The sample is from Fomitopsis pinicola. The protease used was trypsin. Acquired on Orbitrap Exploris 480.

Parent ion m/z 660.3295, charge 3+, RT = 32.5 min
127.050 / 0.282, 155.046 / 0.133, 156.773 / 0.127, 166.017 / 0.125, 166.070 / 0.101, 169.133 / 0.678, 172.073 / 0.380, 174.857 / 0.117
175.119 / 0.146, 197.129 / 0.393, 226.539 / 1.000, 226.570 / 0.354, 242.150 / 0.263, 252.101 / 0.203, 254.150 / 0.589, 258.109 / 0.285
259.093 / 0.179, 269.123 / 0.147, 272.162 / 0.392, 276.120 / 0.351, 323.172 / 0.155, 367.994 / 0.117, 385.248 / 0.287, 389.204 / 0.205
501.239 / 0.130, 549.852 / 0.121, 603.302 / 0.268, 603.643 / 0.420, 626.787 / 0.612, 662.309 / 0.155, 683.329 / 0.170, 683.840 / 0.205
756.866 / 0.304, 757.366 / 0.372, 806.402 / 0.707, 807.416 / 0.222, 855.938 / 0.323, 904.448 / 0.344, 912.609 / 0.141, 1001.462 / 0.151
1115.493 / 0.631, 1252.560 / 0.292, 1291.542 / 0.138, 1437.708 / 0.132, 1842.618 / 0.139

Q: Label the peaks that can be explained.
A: y1 +R (175.119), y5 (662.309), y10 (1001.462), y10^2 (501.239), y12 +GG (1115.493), y13 +H (1252.560), y13^2 (626.787), y14^2 +L (683.329), y15^2 +F (756.866), y16^2 +V (806.402), y17^2 +V (855.938), y18^2 +P (904.448), b2 +GN (172.073), b3 +P (269.123), b2-NH3 (155.046), b3-NH3 (252.101), y15^2 isotope (757.366)

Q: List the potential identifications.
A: GNPVVFLHGGPGGGADEKDR (confidence 99%)

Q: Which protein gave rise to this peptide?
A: Proline iminopeptidase (FOMPIDRAFT_1021343, S8EK55, Fomitopsis schrenkii), residues 44 to 63.

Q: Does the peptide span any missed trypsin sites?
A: 1; cleavage was missed after K18.